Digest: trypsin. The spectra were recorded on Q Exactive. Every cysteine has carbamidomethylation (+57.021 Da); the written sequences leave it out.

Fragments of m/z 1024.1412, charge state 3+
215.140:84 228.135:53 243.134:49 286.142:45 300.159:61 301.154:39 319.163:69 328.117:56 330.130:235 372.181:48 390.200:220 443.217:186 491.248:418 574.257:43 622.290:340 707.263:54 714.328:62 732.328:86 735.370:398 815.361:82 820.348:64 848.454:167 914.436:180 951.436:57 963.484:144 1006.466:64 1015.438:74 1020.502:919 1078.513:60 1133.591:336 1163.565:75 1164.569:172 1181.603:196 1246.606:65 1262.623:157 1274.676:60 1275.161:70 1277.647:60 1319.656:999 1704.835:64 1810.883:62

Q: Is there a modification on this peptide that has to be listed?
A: Negative.

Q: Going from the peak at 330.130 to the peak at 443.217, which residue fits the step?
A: It works out to 113.087, which fits leucine or isoleucine (L/I) (residue mass 113.084).

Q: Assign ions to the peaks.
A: {"y3 +DGK": 319.16, "y4 +A": 390.20, "y5 +T": 491.25, "y6 +M": 622.29, "y7 +L": 735.37, "y8 +I": 848.45, "y9 +D": 963.48, "y10 +G": 1020.50, "y11 +I": 1133.59, "y12 +E": 1262.62, "y13 +G": 1319.66, "b3 +AEE": 330.13, "b4 +L": 443.22, "b5 +M": 574.26, "b7 +GT": 732.33, "y3-H2O": 301.15, "y19-NH3 2+": 951.44, "b8-H2O": 815.36, "b9-H2O": 914.44, "int(EL-CO)": 215.14, "int(NI)": 228.14, "int(EL)": 243.13, "int(IGD)": 286.14, "int(IGE)": 300.16}

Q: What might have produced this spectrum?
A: AEELMGTTVYGADDANIGEIGDILMTADGK, probability 0.99

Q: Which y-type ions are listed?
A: y3, y4, y5, y6, y7, y8, y9, y10, y11, y12 and y13.

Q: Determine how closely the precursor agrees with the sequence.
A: The theoretical value, m/z 1024.1459, yields a relative error of -4.6 ppm.

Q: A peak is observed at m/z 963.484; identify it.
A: At m/z 963.484: y9, corresponding to the last 9 residues (DILMTADGK), charge 1+.

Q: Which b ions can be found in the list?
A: b3, b4, b5 and b7.